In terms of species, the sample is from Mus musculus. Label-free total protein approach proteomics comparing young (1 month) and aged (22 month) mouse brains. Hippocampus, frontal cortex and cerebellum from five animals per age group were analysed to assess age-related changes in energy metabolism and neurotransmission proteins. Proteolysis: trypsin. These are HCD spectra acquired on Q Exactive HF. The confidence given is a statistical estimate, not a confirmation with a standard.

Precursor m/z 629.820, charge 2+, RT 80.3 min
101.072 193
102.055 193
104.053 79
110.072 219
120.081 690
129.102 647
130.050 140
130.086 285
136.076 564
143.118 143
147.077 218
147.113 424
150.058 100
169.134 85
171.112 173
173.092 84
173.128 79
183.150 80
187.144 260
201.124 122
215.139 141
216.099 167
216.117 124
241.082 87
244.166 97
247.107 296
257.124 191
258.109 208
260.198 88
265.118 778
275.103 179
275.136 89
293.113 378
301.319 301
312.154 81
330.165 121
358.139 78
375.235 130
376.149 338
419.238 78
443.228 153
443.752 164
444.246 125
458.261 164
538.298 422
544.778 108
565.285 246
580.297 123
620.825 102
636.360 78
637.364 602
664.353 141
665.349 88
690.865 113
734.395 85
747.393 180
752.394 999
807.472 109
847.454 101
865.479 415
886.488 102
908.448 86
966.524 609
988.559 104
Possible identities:
#1 EYTLDVYRLS (confident)
Molecular formula: C57H87N13O19
Monoisotopic mass: 1257.6241 Da
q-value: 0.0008
Organism: Mus musculus
Measured neutral mass: 1257.625 Da
Order taken from the database: E1-Y2, R8-S10
Peaks accounted for:
102.06,a_1
136.08,Y immonium
187.14,internal TL-CO
201.12,y_2-H2O
215.14,internal TL
265.12,a_2
275.10,b_2-H2O
293.11,b_2
312.15,internal TLD-H2O
330.17,internal TLD
375.24,y_3
376.15,b_3-H2O
419.24,internal VYR
538.30,y_4
637.36,y_5
752.39,y_6
865.48,y_7
966.52,y_8